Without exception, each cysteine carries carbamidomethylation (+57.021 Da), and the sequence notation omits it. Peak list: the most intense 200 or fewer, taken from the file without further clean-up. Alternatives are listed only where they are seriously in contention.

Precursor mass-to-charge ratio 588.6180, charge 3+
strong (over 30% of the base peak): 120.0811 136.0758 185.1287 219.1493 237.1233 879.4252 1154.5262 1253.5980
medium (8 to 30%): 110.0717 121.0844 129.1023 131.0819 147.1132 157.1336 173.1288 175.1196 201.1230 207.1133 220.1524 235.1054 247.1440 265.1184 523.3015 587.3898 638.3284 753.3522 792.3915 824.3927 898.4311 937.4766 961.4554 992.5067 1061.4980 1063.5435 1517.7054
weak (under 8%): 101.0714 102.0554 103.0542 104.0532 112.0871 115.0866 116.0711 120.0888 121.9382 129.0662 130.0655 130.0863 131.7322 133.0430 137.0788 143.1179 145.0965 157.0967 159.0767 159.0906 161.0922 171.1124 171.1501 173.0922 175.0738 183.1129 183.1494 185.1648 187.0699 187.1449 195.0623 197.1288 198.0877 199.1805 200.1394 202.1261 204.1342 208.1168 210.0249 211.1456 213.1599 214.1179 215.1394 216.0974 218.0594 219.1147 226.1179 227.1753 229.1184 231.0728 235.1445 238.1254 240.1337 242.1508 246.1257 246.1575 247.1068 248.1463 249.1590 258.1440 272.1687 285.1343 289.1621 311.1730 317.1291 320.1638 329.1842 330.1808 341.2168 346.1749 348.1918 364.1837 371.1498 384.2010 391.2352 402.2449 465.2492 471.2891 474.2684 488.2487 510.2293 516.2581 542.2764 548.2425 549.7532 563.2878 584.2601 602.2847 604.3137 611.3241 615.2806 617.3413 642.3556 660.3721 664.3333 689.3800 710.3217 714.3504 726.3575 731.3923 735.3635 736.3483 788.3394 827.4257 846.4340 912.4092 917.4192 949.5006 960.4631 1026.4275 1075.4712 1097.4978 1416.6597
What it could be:
1. FVTYVGCIADDRYGK	very strong
Chemical formula: C79H118N20O24S
Precursor error: -1.5 ppm
Intensity explained: 63%
Backbone bonds with an ion: 12 of 14
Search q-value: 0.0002
Measured neutral mass: 1762.832 Da
Peak assignments: immonium R-NH3 = 112.0871; immonium F = 120.0811; immonium F isotope = 121.0844; y1-H2O = 129.1023; y1-NH3 = 130.0863; immonium C(cam) = 133.0430; immonium Y = 136.0758; immonium Y isotope = 137.0788; y1 = 147.1132; int. VG = 157.0967; int. IA-CO = 157.1336; int. AD-CO = 159.0767; int. VT-CO = 173.1288; int. VT-H2O = 183.1129; int. IA = 185.1287; int. AD = 187.0699; int. VT = 201.1230; int. VT isotope = 202.1261; y2 = 204.1342; int. GC = 218.0594; a2 = 219.1493; a2 isotope = 220.1524; int. TY-CO = 237.1233; int. TY-CO isotope = 238.1254; int. TY-H2O = 247.1068; b2 = 247.1440; b2 isotope = 248.1463; int. TY = 265.1184; int. VGC = 317.1291; b3-H2O = 330.1808; b3 = 348.1918; y4 = 523.3015; y5 = 638.3284; y6 = 753.3522; y7 = 824.3927; y8 = 937.4766; y9 = 1097.4978; y10 = 1154.5262; y11 = 1253.5980; y12 = 1416.6597; y13 = 1517.7054

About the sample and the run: Sample from Trypanosoma brucei. Recorded for this sample: material: cells; time: bloodstream form. Peptides were generated by digestion with trypsin. The instrument was Q Exactive. Fragment peaks have been charge-reduced to 1+ wherever their charge could be determined.